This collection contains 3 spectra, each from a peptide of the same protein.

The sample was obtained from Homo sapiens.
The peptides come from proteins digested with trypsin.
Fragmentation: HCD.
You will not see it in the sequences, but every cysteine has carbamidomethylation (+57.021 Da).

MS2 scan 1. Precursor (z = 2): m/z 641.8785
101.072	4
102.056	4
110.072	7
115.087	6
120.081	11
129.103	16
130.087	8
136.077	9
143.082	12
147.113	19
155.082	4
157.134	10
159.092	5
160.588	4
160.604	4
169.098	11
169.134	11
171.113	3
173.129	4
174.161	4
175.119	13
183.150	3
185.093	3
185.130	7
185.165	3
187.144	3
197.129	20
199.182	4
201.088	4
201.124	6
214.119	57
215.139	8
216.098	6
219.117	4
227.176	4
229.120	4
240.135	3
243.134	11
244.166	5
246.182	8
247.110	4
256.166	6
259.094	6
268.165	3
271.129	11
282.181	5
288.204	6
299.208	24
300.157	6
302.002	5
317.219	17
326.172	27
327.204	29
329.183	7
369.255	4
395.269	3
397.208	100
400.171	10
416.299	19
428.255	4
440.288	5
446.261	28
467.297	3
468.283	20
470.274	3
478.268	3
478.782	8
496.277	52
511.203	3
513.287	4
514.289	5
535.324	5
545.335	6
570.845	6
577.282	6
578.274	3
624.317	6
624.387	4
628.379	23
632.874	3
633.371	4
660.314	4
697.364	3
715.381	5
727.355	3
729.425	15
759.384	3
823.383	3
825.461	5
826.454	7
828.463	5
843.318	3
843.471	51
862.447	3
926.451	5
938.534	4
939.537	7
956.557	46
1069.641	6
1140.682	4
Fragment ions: 147.113 [y1 +K]; 416.299 [y3 +LR]; 628.379 [y5 +PD]; 729.425 [y6 +T]; 843.471 [y7 +N]; 956.557 [y8 +L]; 478.782 [y8^2]; 1069.641 [y9 +I]; 535.324 [y9^2]; 1140.682 [y10 +A]; 570.845 [y10^2]; 143.082 [b2 +AA]; 214.119 [b3 +A]; 327.204 [b4 +I]; 440.288 [b5 +L]; 129.103 [y1-H2O]; 130.087 [y1-NH3]; 825.461 [y7-H2O]; 939.537 [y8-NH3]; 115.087 [a2]; 299.208 [a4]; 632.874 [precursor-H2O^2]; 633.371 [precursor-NH3^2]; 256.166 [internal-AAI]; 326.172 [internal-PDL]; 329.183 [internal-LNT]
Proposed peptide: AAAILNTPDLRK
ID confidence: confident

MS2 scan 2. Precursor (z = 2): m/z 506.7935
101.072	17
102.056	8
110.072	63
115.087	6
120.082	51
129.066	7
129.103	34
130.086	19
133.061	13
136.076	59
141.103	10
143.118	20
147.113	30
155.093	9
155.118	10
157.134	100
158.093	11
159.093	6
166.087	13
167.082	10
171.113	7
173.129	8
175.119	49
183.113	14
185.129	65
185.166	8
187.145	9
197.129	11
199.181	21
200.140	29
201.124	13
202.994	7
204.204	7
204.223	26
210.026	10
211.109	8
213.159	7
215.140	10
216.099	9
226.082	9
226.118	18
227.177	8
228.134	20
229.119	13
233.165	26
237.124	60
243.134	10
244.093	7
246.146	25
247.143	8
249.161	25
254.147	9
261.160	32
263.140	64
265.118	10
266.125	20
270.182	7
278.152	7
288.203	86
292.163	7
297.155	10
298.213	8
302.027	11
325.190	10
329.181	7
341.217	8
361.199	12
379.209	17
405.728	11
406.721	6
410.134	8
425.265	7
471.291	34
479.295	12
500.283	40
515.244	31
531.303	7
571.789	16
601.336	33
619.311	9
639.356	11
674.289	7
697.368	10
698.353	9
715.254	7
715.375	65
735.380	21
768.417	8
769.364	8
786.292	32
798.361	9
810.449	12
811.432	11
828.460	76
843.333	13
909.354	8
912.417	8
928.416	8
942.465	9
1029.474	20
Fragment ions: 175.119 [y1 +R]; 288.203 [y2 +L]; 500.283 [y4 +PD]; 601.336 [y5 +T]; 715.375 [y6 +N]; 828.460 [y7 +L]; 185.129 [b2 +AI]; 298.213 [b3 +L]; 158.093 [y1-NH3]; 292.163 [y5-H2O^2]; 697.368 [y6-H2O]; 698.353 [y6-NH3]; 810.449 [y7-H2O]; 811.432 [y7-NH3]; 405.728 [y7-H2O^2]; 157.134 [a2]; 329.181 [internal-LNT]; 341.217 [internal-ILN]
Proposed peptide: AILNTPDLR
ID confidence: confident

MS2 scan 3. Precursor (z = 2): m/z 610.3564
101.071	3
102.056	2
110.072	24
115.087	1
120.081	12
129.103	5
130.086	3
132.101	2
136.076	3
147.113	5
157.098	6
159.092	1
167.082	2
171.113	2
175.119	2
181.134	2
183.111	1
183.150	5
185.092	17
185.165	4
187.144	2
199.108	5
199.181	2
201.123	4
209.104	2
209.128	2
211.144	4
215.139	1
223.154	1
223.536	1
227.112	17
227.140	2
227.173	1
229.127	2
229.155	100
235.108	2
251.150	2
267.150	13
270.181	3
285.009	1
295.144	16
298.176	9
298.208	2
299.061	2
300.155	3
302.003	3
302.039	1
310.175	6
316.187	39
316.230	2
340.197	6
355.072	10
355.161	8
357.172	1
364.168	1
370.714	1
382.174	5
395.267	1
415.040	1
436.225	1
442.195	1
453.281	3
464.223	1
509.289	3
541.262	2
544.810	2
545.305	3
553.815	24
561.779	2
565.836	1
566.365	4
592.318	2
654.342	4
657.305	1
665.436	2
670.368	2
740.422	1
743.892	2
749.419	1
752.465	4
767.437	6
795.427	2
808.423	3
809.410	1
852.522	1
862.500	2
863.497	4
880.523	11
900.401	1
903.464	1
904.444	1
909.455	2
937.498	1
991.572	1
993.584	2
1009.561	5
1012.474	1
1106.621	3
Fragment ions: 227.112 [y2 +HA]; 340.197 [y3 +L]; 453.281 [y4 +L]; 566.365 [y5 +L]; 665.436 [y6 +V]; 752.465 [y7 +S]; 1009.561 [y9 +EQ]; 1106.621 [y10 +P]; 553.815 [y10^2]; 211.144 [b2 +IP]; 654.342 [b6]; 767.437 [b7 +L]; 880.523 [b8 +L]; 993.584 [b9 +L]; 565.836 [b10^2 +H]; 209.104 [y2-H2O]; 991.572 [y9-H2O]; 544.810 [y10-H2O^2]; 545.305 [y10-NH3^2]; 749.419 [b7-H2O]; 862.500 [b8-H2O]; 863.497 [b8-NH3]; 183.150 [a2]; 852.522 [a8]; 355.161 [internal-PEQ]; 442.195 [internal-PEQS]; 541.262 [internal-PEQSV]; 101.071 [imm Q]; 102.056 [imm E]; 110.072 [imm H]
Proposed peptide: IPEQSVLLLHA
ID confidence: confident

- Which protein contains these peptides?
  Aspartate aminotransferase, mitochondrial (GOT2, P00505).

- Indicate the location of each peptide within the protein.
  IPEQSVLLLHA (201-211), AAAILNTPDLRK (327-338), AILNTPDLR (329-337).

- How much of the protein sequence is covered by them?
  23 of its 430 residues (5%).